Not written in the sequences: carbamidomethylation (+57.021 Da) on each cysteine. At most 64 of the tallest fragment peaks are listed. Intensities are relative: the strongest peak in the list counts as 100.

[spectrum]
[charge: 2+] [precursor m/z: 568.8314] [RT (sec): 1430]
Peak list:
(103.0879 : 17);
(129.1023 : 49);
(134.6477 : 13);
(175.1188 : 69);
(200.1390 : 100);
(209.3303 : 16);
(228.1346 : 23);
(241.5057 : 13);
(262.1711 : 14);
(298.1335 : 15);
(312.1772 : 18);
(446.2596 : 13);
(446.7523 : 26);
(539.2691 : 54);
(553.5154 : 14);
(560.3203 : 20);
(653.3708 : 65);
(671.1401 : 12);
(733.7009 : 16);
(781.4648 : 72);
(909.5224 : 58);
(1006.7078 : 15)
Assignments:
y1	175.1188
y2	312.1772
y5	653.3708
y6	781.4648
y7	909.5224
b2	228.1346
y7-H2O++	446.2596
y7-NH3++	446.7523
a2	200.1390
prec-NH3++	560.3203
Matches:
#1 NLQKEVIHR	very strong, 99%
Elemental formula: C49H85N17O14 | Monoisotopic mass: 1135.6462 Da | Mass error: +1.8 ppm | Explained intensity: 65% | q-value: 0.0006 | Organism: Homo sapiens | Measured neutral mass: 1135.648 Da | Order not fixed by the main ion series: N1-L2, E5-I7

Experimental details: The analysed material came from Homo sapiens. The peptides result from digestion with trypsin. The spectra were recorded on Q Exactive HF.